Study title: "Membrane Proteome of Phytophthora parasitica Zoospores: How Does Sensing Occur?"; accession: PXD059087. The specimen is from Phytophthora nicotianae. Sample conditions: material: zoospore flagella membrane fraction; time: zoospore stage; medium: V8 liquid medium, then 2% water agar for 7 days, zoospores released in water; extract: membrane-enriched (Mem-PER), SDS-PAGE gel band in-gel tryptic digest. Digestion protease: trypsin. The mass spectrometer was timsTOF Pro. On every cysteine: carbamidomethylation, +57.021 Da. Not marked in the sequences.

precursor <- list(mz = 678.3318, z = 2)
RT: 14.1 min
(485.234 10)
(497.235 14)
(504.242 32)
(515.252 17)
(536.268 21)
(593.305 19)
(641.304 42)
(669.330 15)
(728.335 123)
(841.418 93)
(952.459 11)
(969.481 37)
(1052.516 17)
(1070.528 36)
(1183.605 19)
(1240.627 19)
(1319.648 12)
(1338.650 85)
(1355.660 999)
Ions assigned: 1355.660 -> precursor; 728.335 -> y6; 841.418 -> y7; 641.304 -> y5; 969.481 -> y8; 1070.528 -> y9; 504.242 -> y4; 1183.605 -> y10; 1240.627 -> y11; 1052.516 -> b10; 515.252 -> b5; 669.330 -> precursor-H2O²⁺; 497.235 -> b5-H2O; 952.459 -> y8-NH3
ID: DGLTQLSHAEER 99%
PTMs: none | Formula: C55H90N18O22 | Precursor mass error: +1.0 ppm | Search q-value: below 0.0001 | Measured neutral mass: 1354.649 Da | Order taken from the database: A9-E10, E11-R12